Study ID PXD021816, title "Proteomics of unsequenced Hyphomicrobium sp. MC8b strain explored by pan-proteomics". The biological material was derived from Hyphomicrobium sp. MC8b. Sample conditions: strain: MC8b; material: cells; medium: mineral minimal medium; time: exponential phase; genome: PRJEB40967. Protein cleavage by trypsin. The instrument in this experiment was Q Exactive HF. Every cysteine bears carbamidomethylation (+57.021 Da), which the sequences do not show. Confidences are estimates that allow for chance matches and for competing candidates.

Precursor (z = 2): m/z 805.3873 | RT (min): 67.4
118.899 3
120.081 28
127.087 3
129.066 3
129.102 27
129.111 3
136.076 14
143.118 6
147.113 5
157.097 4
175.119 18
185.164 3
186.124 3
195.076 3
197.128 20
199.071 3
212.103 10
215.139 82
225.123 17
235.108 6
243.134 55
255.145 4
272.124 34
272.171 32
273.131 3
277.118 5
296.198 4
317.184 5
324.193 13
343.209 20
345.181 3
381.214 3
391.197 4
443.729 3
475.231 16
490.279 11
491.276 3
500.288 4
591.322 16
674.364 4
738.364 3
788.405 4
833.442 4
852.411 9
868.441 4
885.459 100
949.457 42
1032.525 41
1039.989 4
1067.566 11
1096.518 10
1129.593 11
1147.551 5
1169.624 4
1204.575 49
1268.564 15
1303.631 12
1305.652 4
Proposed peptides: {"ELVGDFPNM(+15.99)TFAPR": "near certain, 99%"}
Elemental formula: C72H108N18O22S | Monoisotopic mass: 1608.7606 Da | Intensity explained: 81% | Bonds covered: 11 of 13 | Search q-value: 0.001 | Protein match: Tol-Pal system protein TolB (tolB, A0A1I7MZV6) | Stretches of unproven order: E1-L2, G4-D5
Annotated peaks: imm F at 120.08, int(VG-28) at 129.10, int(VG) at 157.10, y1 at 175.12, int(PN) at 212.10, a2 at 215.14, b2-18 at 225.12, b2 at 243.13, y2-17 at 255.15, int(VGD) at 272.12, y2 at 272.17, b3-18 at 324.19, y3 at 343.21, b4-18 at 381.21, y8^2+ at 475.23, y4 at 490.28, y5 at 591.32, y6-64 at 674.36, y6 at 738.36, y7-64 at 788.41, y7 at 852.41, y8-64 at 885.46, y8 at 949.46, y9-64 at 1032.53, y9 at 1096.52, y10-64 at 1147.55, y11-64 at 1204.58, y11 at 1268.56